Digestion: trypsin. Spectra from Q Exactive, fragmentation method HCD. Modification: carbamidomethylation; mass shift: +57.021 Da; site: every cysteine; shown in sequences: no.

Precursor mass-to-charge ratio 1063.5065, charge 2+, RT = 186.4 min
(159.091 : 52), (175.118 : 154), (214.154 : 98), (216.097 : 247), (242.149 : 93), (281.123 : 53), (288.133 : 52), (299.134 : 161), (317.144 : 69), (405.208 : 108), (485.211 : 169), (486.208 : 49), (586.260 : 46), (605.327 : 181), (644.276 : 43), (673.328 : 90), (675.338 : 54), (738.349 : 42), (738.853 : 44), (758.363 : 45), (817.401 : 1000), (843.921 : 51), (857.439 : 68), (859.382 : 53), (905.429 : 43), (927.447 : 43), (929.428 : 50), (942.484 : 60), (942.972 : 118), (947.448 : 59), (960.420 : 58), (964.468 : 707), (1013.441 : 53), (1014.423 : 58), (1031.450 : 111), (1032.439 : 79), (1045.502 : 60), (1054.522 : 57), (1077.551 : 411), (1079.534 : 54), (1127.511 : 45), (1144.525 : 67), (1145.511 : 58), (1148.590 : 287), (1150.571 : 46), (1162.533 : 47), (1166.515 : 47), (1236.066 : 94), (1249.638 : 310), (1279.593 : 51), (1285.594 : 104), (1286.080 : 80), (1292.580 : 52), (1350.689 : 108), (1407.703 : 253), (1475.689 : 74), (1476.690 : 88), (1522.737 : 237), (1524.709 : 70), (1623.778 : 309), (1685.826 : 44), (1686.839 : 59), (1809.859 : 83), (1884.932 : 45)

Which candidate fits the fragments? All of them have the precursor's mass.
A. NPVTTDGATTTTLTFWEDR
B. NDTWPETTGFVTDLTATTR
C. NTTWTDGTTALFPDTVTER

C, namely NTTWTDGTTALFPDTVTER.

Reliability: high, 99%
Matched peaks: 175.12 y_1 +R, 405.21 y_3 +TE, 605.33 y_5 +TV, 817.40 y_7 +PD, 964.47 y_8 +F, 1077.55 y_9 +L, 1148.59 y_10 +A, 1249.64 y_11 +T, 1350.69 y_12 +T, 1407.70 y_13 +G, 1522.74 y_14 +D, 1623.78 y_15 +T, 1809.86 y_16 +W, 905.43 y_16^2, 216.10 b_2 +NT, 317.14 b_3 +T, 1162.53 b_11, 947.45 y_8-17, 299.13 b_3-18, 485.21 b_4-18, 586.26 b_5-18, 1144.53 b_11-18, 1145.51 b_11-17, 1292.58 b_12-17, 288.13 int. TW, 159.09 imm W